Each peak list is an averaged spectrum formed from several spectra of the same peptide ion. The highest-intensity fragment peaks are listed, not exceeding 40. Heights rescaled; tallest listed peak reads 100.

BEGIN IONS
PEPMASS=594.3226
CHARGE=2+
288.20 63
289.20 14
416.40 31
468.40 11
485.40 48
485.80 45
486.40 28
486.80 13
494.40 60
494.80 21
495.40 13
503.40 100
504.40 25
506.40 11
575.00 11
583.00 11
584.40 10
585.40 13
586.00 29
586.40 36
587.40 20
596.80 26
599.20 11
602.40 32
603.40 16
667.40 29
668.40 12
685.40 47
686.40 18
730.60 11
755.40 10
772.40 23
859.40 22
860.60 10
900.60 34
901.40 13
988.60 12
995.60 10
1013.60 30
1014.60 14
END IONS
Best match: SIQEQVSQLR (firm)
Elemental formula: C49H86N16O18 | Monoisotopic mass: 1186.6306 Da | Share of listed intensity explained: 65% | Residues whose order the peaks leave open: S1-I2
Fragment matches: 288.20 [y2], 416.40 [y3], 503.40 [y4], 602.40 [y5], 730.60 [y6], 859.40 [y7], 494.40 [y8^2], 586.40 [b5], 685.40 [b6], 772.40 [b7], 900.60 [b8], 1013.60 [b9], 584.40 [y5-H2O], 667.40 [b6-H2O], 755.40 [b7-NH3], 995.60 [b9-H2O], 504.40 [y4 13C], 603.40 [y5 13C], 686.40 [b6 13C], 860.60 [y7 13C], 901.40 [b8 13C], 1014.60 [b9 13C]

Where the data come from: organism=Danio rerio. Fragmentation type: CID. Expect fragment mass errors of up to 0.5 m/z.